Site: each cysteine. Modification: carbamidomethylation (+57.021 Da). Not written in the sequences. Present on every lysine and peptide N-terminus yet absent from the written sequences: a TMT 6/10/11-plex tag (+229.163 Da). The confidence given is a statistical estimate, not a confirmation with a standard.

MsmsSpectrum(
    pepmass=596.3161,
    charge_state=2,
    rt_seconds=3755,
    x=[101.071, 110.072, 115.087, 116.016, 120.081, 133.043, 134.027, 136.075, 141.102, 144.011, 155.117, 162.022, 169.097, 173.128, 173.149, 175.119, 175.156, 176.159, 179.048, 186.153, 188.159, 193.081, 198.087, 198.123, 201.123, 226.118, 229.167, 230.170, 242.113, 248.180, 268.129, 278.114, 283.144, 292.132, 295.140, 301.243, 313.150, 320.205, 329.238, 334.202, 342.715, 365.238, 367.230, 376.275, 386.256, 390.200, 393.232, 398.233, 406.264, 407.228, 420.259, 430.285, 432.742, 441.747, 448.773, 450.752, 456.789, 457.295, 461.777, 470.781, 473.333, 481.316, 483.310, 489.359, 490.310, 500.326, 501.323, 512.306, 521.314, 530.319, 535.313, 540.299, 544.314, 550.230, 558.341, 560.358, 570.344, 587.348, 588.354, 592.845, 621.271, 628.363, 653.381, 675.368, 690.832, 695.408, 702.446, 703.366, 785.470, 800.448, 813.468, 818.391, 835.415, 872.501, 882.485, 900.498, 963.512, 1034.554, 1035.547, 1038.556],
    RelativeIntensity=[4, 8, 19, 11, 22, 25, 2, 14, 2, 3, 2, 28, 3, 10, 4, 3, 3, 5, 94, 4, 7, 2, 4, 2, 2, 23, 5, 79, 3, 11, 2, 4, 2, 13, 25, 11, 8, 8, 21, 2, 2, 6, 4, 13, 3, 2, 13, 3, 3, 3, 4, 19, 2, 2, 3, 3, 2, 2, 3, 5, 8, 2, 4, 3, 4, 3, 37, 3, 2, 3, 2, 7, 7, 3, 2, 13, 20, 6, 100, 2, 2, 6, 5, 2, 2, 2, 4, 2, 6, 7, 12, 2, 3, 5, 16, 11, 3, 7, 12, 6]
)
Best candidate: VTASPQSLC (99%)
PTMs: only the fixed ones
Chemical formula: C47[13C]4H87N12[15N]O17S
Backbone bonds with an ion: 7 of 8
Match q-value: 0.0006
Protein: Alpha-2-macroglobulin (A2M, Q7SIH1)
Position in protein: 587-595
Taxon: Bos taurus
Peptide ends: one end was not made by the enzyme
Annotated peaks:
- 179.048: y1
- 292.132: y2
- 329.238: b1
- 430.285: b2
- 501.323: b3
- 588.354: b4
- 813.468: b6
- 900.498: b7
- 483.310: b3-H2O
- 570.344: b4-H2O
- 882.485: b7-H2O
- 301.243: a1
- 473.333: a3
- 560.358: a4
- 785.470: a6
- 872.501: a7
- 295.140: int. SPQ-H2O
- 313.150: int. SPQ
- 101.071: Imm-Q
- 133.043: Imm-C(cam)
- 230.170: whole tag

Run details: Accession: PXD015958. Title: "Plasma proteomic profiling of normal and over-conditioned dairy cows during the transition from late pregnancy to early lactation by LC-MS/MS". The analysed material came from Bos taurus. Sample details: strain: Holstein; material: blood plasma. Cleavage enzyme: trypsin. Run on Q Exactive Plus.